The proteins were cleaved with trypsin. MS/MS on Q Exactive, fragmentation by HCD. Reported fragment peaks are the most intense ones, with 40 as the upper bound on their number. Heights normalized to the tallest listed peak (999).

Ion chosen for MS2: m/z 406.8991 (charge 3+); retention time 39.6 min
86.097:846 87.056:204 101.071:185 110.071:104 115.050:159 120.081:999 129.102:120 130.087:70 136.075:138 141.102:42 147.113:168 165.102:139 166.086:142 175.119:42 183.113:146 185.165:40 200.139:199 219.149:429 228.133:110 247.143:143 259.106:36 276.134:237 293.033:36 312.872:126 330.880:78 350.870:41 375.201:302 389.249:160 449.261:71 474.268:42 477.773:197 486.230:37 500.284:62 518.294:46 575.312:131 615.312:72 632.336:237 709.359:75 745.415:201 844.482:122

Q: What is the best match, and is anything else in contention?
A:
1. VFQVLNEK[GG]K, probability 99%

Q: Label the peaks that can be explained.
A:
- 120.081: imm F
- 86.097: imm L/I
- 219.149: a2
- 375.201: b3
- 276.134: int(FQ)
- 632.336: y4
- 87.056: imm N
- 745.415: y5
- 200.139: int(QV-CO)
- 477.773: y7-H2O++
- 101.071: imm Q
- 147.113: y1
- 389.249: y2
- 247.143: b2
- 844.482: y6
- 129.102: y1-H2O
- 228.133: int(QV)
- 615.312: y4-NH3
- 130.087: y1-NH3
- 500.284: y3-H2O
- 518.294: y3
- 474.268: b4
- 486.230: int(NEK[GG])

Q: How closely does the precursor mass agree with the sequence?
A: The calculated m/z equals 406.8996; accordingly, the error equals -1.1 ppm.